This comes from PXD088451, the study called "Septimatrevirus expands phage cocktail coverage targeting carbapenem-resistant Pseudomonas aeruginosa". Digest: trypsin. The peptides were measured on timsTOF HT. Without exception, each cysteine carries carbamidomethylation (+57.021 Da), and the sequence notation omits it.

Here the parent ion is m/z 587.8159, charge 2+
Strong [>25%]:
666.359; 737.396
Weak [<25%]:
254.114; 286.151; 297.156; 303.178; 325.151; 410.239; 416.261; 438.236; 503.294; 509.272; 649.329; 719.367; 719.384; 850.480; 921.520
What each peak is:
y2 +QR	303.178
y3 +I	416.261
y4 +S	503.294
y5 +Y	666.359
y6 +A	737.396
y7 +I	850.480
y8 +A	921.520
b3 +(pyro)-QAA	254.114
b4 +A	325.151
b5 +I	438.236
b6 +A	509.272
y2-NH3	286.151
y5-NH3	649.329
y6-H2O	719.384
a4	297.156
a5	410.239
Candidate peptides: {"(pyro)-QAAAIAYSIQR": 0.99}
Mods: cyclisation to pyroglutamate on the N-terminus; Formula: C52H83N15O16; Calculated monoisotopic mass: 1173.6142 Da; Precursor error: +2.6 ppm; Bonds covered: 7 of 10; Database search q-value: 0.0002; Neutral mass: 1173.617 Da; Residues the ladder does not order: Q1-A3, Q10-R11